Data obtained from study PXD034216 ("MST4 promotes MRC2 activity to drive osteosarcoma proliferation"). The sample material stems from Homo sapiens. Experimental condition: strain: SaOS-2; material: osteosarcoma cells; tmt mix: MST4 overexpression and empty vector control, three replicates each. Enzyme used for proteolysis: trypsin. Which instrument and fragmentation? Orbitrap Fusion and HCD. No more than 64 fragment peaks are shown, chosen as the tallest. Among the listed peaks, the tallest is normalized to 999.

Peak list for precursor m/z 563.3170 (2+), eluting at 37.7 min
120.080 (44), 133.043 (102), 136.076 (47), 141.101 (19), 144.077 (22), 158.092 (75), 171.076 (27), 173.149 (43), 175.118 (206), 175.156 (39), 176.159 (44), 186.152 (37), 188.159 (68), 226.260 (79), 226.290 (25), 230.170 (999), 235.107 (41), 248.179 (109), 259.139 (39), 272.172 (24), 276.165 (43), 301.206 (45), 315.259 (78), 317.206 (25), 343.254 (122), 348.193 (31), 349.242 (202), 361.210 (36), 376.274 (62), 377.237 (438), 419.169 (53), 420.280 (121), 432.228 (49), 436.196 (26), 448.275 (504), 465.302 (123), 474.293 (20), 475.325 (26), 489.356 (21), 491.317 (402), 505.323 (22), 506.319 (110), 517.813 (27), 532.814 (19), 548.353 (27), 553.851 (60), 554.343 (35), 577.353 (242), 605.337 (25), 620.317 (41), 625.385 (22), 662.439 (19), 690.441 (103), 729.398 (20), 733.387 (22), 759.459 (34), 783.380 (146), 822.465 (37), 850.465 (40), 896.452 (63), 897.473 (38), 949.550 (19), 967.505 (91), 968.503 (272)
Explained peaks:
| m/z | ion |
|---|---|
| 175.118 | y_1 |
| 276.165 | y_2 |
| 436.196 | y_3 |
| 620.317 | y_5 |
| 783.380 | y_6 |
| 343.254 | b_1 |
| 506.319 | b_2 |
| 577.353 | b_3 |
| 690.441 | b_4 |
| 850.465 | b_5 |
| 158.092 | y_1-NH3 |
| 259.139 | y_2-NH3 |
| 419.169 | y_3-NH3 |
| 315.259 | a_1 |
| 662.439 | a_4 |
| 348.193 | int YAL |
| 133.043 | Imm-C(cam) |
| 136.076 | Imm-Y |
| 230.170 | tag ion |
Candidate: [TMT6plex]-LYALC[Carbamidomethyl]TR [0.99]
Modified residues: a TMT 6/10/11-plex tag on the N-terminus and carbamidomethylation on C5
Formula: C47[13C]4H85N12[15N]O13S
Source protein: Metal transporter CNNM4 (CNNM4, Q6P4Q7)
Organism: Homo sapiens
Precursor neutral mass: 1124.619 Da
Residues the ladder does not order: none